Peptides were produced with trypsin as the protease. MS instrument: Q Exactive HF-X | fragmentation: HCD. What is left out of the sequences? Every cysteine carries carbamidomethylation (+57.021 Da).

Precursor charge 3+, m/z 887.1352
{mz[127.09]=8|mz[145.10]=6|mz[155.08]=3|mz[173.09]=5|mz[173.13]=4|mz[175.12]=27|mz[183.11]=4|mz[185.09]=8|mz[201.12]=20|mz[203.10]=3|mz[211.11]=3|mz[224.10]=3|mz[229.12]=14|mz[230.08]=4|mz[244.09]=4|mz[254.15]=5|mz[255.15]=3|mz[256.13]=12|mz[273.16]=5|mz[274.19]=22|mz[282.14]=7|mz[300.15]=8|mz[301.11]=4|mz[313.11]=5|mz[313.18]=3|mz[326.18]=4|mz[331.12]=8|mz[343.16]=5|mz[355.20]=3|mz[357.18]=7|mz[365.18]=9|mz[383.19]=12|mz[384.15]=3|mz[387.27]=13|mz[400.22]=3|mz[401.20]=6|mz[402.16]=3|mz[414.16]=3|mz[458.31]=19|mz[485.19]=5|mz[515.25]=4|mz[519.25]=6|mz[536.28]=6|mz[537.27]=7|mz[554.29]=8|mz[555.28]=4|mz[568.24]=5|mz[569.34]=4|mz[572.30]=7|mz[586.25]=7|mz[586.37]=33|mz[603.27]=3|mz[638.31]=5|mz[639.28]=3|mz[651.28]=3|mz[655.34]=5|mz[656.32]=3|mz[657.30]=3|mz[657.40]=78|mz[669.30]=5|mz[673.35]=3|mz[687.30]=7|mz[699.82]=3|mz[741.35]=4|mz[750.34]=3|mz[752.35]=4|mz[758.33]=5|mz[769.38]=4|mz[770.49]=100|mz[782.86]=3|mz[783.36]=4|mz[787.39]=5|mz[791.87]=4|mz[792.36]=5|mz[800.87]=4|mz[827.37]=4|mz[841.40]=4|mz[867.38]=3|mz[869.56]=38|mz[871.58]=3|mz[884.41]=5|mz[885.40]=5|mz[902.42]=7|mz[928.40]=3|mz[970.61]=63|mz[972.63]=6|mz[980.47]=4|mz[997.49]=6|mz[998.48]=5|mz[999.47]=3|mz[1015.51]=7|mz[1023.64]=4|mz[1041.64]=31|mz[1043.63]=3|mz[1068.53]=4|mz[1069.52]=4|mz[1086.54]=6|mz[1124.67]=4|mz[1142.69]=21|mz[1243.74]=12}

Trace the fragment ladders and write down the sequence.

Charge 3+ and m/z 887.1352 put the neutral mass of the precursor at 2658.384 Da.

y ions, from the C-terminus, starting at water plus a proton (19.018):
y1 175.12: +156.10 = R
y2 274.19: +99.07 = V
y3 387.27: +113.08 = L/I
y4 458.31: +71.04 = A
y5 586.37: +128.06 = Q
y6 657.40: +71.03 = A
y7 770.49: +113.09 = L/I
y8 869.56: +99.07 = V
y9 970.61: +101.05 = T
y10 1041.64: +71.03 = A
y11 1142.69: +101.05 = T
y12 1243.74: +101.05 = T
Whole peptide (MH+) minus the last y ion: 1415.65 = an unresolved gap

From the N-terminus, the b series, with one proton (1.007) as its origin:
b2 229.12: +228.11 = perhaps D + L/I, or E + V, or M + P (order unknown)
b3 300.15: +71.03 = A
b4 401.20: +101.05 = T
b5 572.30: +171.10 = K(+43.01)
b6 673.35: +101.05 = T
b7 787.39: +114.04 = N
b8 902.42: +115.03 = D
b9 1015.51: +113.09 = L/I
b10 1086.54: +71.03 = A

b 1086.54 plus y 1243.74 differs from the neutral mass plus two protons by 330.12 = an unresolved gap

These singly charged ions give only part of the sequence: [228.11]ATK[Carbamyl]TNDLA[330.12]TTATVLAQALVR. Mass does not tell L from I, so L stands for either.

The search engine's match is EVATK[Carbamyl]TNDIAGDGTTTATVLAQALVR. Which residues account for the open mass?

The gap of 228.11 is EV, calculated 228.111.
The gap of 330.12 is GDGT, calculated 330.118.
Total: 2658.382 Da calculated, 2658.384 Da from the precursor.

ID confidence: 0.90
Peaks accounted for: 175.12: y1; 274.19: y2; 387.27: y3; 458.31: y4; 586.37: y5; 657.40: y6; 770.49: y7; 869.56: y8; 970.61: y9; 1041.64: y10; 1142.69: y11; 1243.74: y12; 229.12: b2; 300.15: b3; 401.20: b4; 572.30: b5; 673.35: b6; 787.39: b7; 902.42: b8; 1015.51: b9; 1086.54: b10; 569.34: y5-NH3; 1124.67: y11-H2O; 211.11: b2-H2O; 282.14: b3-H2O; 383.19: b4-H2O; 554.29: b5-H2O; 655.34: b6-H2O; 656.32: b6-NH3; 769.38: b7-H2O; 884.41: b8-H2O; 885.40: b8-NH3; 997.49: b9-H2O; 998.48: b9-NH3; 1068.53: b10-H2O; 1069.52: b10-NH3; 699.82: b14-H2O^2; 800.87: b16-H2O^2; 201.12: a2; 145.10: int(AT-CO); 155.08: int(AT-H2O); 173.09: int(AT); 185.09: int(TT-H2O); 203.10: int(TT); 230.08: int(ND); 244.09: int(AGD); 255.15: int(TK[Carbamyl]-H2O); 273.16: int(TK[Carbamyl]); 301.11: int(AGDG); 313.11: int(TND-H2O); 331.12: int(TND); 343.16: int(NDI); 357.18: int(DIAG)